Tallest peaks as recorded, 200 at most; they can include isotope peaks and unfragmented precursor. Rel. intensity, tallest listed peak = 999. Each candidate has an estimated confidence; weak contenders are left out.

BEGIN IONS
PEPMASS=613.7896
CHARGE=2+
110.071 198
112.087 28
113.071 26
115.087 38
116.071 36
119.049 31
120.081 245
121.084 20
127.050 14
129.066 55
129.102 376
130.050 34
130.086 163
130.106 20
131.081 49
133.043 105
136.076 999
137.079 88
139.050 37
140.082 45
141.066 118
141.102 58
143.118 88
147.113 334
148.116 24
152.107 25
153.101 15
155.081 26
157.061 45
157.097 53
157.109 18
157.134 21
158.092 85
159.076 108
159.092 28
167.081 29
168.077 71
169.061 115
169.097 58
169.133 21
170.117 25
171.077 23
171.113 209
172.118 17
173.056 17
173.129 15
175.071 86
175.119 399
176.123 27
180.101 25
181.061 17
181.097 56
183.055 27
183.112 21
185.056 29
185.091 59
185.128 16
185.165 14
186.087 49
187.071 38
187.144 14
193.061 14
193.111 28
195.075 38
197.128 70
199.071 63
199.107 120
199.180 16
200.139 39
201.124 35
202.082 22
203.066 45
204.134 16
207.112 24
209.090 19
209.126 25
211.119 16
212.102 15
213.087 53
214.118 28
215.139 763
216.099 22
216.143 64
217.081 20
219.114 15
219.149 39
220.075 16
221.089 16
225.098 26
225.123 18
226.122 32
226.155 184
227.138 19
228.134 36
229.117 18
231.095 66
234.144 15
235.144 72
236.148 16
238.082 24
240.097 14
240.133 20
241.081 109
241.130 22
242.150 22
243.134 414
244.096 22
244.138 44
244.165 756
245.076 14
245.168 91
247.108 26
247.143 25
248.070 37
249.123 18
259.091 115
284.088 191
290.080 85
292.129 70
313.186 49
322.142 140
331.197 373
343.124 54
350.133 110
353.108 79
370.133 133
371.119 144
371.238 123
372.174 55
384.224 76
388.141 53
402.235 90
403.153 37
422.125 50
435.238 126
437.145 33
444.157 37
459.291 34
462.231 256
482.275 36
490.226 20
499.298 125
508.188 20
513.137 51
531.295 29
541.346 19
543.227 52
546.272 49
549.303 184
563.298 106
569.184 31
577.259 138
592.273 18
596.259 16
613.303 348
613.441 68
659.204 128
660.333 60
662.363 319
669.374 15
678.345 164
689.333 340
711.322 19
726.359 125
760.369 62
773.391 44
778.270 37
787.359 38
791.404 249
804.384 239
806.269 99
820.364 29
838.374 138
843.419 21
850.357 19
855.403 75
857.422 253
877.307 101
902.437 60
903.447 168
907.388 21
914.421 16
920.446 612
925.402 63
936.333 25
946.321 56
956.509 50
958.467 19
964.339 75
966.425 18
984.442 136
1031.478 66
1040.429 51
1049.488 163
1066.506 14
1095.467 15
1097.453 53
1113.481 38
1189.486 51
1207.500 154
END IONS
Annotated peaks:
175.119	y1 +R
435.238	y3 +LM(ox)
563.298	y4 +Q
726.359	y5 +Y
855.403	y6 +E
984.442	y7 +E
1113.481	y8 +E
243.134	b2 +LE
372.174	b3 +E
157.109	y1-H2O
158.092	y1-NH3
371.238	y3-CH4SO
499.298	y4-CH4SO
546.272	y4-NH3
662.363	y5-CH4SO
791.404	y6-CH4SO
838.374	y6-NH3
920.446	y7-CH4SO
966.425	y7-H2O
1049.488	y8-CH4SO
1095.467	y8-H2O
225.123	b2-H2O
215.139	a2
112.087	R-NH3 immonium
136.076	Y immonium
137.079	Y immonium isotope
176.123	y1 isotope
216.143	a2 isotope
244.138	b2 isotope
Leading candidate: LEEEYQLM(ox)R [99%]
PTMs: oxidation on M8 | Calculated mass: 1225.5649 Da

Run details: Species listed for the study: Spodoptera frugiperda and Trichoplusia ni. Enzyme: trypsin. Charge deconvolution was applied to those fragments whose charge was readable.